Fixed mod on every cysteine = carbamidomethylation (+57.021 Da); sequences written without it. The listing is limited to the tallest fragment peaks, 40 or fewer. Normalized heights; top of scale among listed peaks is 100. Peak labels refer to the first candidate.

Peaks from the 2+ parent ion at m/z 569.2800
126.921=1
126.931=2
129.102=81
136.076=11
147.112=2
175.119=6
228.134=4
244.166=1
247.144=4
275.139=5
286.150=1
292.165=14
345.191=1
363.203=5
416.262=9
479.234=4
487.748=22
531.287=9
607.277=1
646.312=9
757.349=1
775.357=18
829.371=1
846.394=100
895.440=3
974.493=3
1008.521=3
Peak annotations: y1 at 175.12, y3 at 416.26, y4 at 531.29, y5 at 646.31, y6 at 775.36, y7 at 846.39, y8 at 974.49, y8²⁺ at 487.75, b2 at 292.17, b3 at 363.20, b5 at 607.28, y2-NH3 at 286.15, y6-H2O at 757.35, y7-NH3 at 829.37, y8-NH3²⁺ at 479.23, b2-NH3 at 275.14, b3-H2O at 345.19, imm Y at 136.08
Proposed peptides:
* YKAEDDLQR: 99%
Formula: C48H76N14O18 | Mass error: -0.7 ppm | Explained intensity: 69% | Bond coverage: 7 of 8 | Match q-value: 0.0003 | Protein: Heat shock cognate 71 kDa protein (Hspa8, A0A2B4S907) | Location: 525-533 | Protein's organism: Stylophora pistillata | Order taken from the database: L7-Q8

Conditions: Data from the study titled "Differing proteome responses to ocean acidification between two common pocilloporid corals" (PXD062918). The sample was prepared from Stylophora pistillata. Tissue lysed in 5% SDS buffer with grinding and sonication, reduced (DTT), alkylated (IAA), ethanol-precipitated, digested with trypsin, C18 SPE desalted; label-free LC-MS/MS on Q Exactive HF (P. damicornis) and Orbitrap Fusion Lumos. Sample conditions: material: whole body tissue; treatment: seawater pCO2 ~940 ppm; time: 62 days; medium: seawater at 28 C; method: Q Exactive HF, label-free. Peptides were generated by digestion with trypsin. How were the ions fragmented? By HCD.